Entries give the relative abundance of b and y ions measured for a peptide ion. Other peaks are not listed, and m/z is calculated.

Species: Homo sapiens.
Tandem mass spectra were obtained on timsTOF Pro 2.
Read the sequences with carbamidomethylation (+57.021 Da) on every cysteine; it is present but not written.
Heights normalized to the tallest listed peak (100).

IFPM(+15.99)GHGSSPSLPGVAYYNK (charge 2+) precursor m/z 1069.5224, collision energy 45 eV
358.21 100 b3
587.28 74 y4
756.35 7 b7
843.38 35 b8
911.46 69 y8
1295.66 41 y12
1324.64 35 b13
1439.72 27 y14

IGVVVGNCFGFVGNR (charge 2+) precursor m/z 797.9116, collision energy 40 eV
270.18 24 b3
346.18 49 y3
369.25 46 b4
445.25 36 y4
468.32 38 b5
525.34 10 b6
592.32 53 y5
639.38 30 b7
649.34 49 y6
796.41 84 y7
799.41 38 b8
956.44 27 y8
1070.48 22 y9
1127.51 100 y10
1150.57 31 b11
1226.57 36 y11
1249.64 26 b12
1325.64 40 y12

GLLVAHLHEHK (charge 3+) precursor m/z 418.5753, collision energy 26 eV
284.17 21 y2
400.71 49 y6^2+
413.21 28 y3
421.26 39 b8^2+
436.23 38 y7^2+
485.76 93 y8^2+
542.31 100 y9^2+
550.27 72 y4
554.31 29 b10^2+
591.36 23 b6
663.36 34 y5
800.42 19 y6
871.45 61 y7
970.52 40 y8
970.55 19 b9

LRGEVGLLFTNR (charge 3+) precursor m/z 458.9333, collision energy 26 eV
289.16 16 y2
390.21 30 y3
410.74 2 y7^2+
419.76 16 b8^2+
456.26 11 b4
537.28 86 y4
555.32 14 b5
612.35 52 b6
650.36 20 y5
725.43 100 b7
763.45 14 y6
820.47 9 y7
838.51 36 b8
985.58 9 b9

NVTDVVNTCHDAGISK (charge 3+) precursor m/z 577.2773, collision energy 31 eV
214.12 85 b2
234.14 96 y2
315.17 55 b3
404.25 73 y4
475.29 61 y5
529.26 50 b5
551.75 82 y10^2+
590.31 59 y6
601.29 64 y11^2+
650.82 72 y12^2+
708.33 28 y13^2+
727.37 88 y7
758.86 100 y14^2+
808.39 52 y15^2+
887.40 49 y8
988.45 37 y9
1102.49 69 y10
1201.56 45 y11

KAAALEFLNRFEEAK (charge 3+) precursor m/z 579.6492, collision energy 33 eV
218.15 33 y2
271.18 11 b3
312.16 11 y5^2+
342.21 18 b4
347.19 22 y3
390.21 24 y6^2+
455.30 9 b5
476.24 14 y4
503.77 19 y8^2+
557.82 25 b10^2+
584.34 26 b6
623.30 17 y5
641.82 17 y10^2+
695.88 19 b12^2+
698.37 39 y11^2+
731.41 26 b7
733.89 34 y12^2+
760.40 23 b13^2+
769.40 30 y13^2+
779.40 13 y6
795.92 22 b14^2+
804.92 100 y14^2+
893.45 13 y7
1006.53 9 y8
1153.60 33 y9
1282.64 19 y10
1395.73 6 y11

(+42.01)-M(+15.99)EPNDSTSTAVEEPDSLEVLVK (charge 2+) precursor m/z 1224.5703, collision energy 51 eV
359.27 10 y3
458.33 100 y4
787.49 39 y7
999.57 63 y9
1257.66 55 y11
1356.73 54 y12
1427.76 48 y13
1528.81 46 y14

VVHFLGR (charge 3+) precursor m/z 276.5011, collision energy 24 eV
232.14 11 y2
315.18 10 y5^2+
336.20 8 b3
345.22 14 y3
492.29 100 y4
629.35 14 y5

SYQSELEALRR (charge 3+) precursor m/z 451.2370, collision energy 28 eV
251.10 25 b2
322.70 64 y5^2+
331.22 35 y2
379.24 58 y6^2+
443.76 78 y7^2+
487.27 100 y8^2+
515.34 37 y4
551.30 72 y9^2+
632.84 57 y10^2+
644.38 22 y5
757.47 28 y6
837.36 27 b7
886.51 40 y7
973.54 27 y8

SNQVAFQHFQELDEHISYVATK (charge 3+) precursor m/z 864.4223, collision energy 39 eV
202.08 70 b2
330.14 49 b3
429.21 61 b4
459.76 76 y8^2+
500.25 49 b5
581.79 51 y10^2+
638.33 100 y11^2+
647.31 42 b6
658.80 61 b11^2+
668.36 58 y6
715.35 59 b12^2+
766.88 50 y13^2+
775.37 26 b7
781.45 38 y7
837.38 45 b14^2+
908.95 49 y15^2+
912.43 35 b8
918.50 27 y8
1046.51 48 y17^2+
1059.50 29 b9
1082.03 71 y18^2+
1087.50 58 b18^2+
1131.56 54 y19^2+
1316.60 19 b11
1532.76 38 y13

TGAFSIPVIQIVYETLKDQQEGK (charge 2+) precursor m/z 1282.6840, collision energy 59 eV
377.18 58 b4
464.21 97 b5
577.30 51 b6
589.29 51 y5
704.32 46 y6
886.50 54 b9
945.50 97 y8
1127.65 78 b11
1226.71 100 b12
1338.65 58 y11
1678.86 82 y14